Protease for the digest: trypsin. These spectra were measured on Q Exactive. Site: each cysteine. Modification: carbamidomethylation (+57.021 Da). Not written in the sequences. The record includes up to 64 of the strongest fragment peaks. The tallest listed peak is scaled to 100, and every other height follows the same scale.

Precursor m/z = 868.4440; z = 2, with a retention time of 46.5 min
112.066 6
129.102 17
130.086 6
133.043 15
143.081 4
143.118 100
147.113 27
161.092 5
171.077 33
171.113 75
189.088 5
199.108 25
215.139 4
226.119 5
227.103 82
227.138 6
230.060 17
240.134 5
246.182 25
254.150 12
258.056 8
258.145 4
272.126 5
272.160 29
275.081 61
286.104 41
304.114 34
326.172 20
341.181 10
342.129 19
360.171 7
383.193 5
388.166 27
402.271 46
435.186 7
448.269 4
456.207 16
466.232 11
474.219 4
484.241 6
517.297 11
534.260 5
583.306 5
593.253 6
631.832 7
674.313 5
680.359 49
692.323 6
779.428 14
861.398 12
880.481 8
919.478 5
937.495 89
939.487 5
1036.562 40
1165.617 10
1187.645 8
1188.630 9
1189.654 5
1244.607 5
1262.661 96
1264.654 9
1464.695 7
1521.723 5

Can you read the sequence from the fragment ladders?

The precursor sits at m/z 868.4440 with charge 2+, so the neutral mass is 1734.873 Da.

The y series is read from the C-terminus and starts from water plus a proton (19.018):
y1 147.113: +128.095 = K
y2 246.182: +99.069 = V
y(n) 402.271: +156.089 = perhaps R, or G + V (order unknown)
y(n) 517.297: +115.026 = D
y(n) 680.359: +163.062 = Y
y(n) 779.428: +99.069 = V
y(n) 880.481: +101.053 = T
y(n) 937.495: +57.014 = G
y(n) 1036.562: +99.067 = V
y(n) 1165.617: +129.055 = E
y(n) 1262.661: +97.044 = P
The whole peptide (MH+) lies 473.22 above the last y ion, matching an open gap

Take a proton (1.007) as the start and read the b series from the N-terminus:
b2 171.113: +170.106 = perhaps A + V, or G + L/I (order unknown)
b3 272.160: +101.047 = T
b5 474.219: +202.059 = perhaps A + M, or D + S (order unknown)

These singly charged ions give only part of the sequence: <170.106>T<202.059>PEVGTVYD<156.089>VK.

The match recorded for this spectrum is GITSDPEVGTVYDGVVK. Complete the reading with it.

The gap of 170.106 is GI, calculated 170.106.
The gap of 202.059 is SD, calculated 202.059.
The gap of 156.089 is GV, calculated 156.090.
Total: 1734.868 Da calculated, 1734.873 Da from the precursor.

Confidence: 0.99
Explained peaks:
mz,ion
147.113,y1
246.182,y2
402.271,y4
517.297,y5
680.359,y6
779.428,y7
880.481,y8
937.495,y9
1036.562,y10
1165.617,y11
583.306,y11(2+)
1262.661,y12
631.832,y12(2+)
171.113,b2
272.160,b3
474.219,b5
129.102,y1-H2O
130.086,y1-NH3
919.478,y9-H2O
254.150,b3-H2O
341.181,b4-H2O
456.207,b5-H2O
143.118,a2
161.092,internal TS-CO
171.077,internal TS-H2O
189.088,internal TS
199.108,internal PE-CO
215.139,internal IT
227.103,internal PE
240.134,internal VGT-H2O
258.145,internal VGT
272.126,internal DGV
286.104,internal TSD-H2O
304.114,internal TSD
326.172,internal PEV
342.129,internal DPE
383.193,internal PEVG
435.186,internal VYDG
484.241,internal PEVGT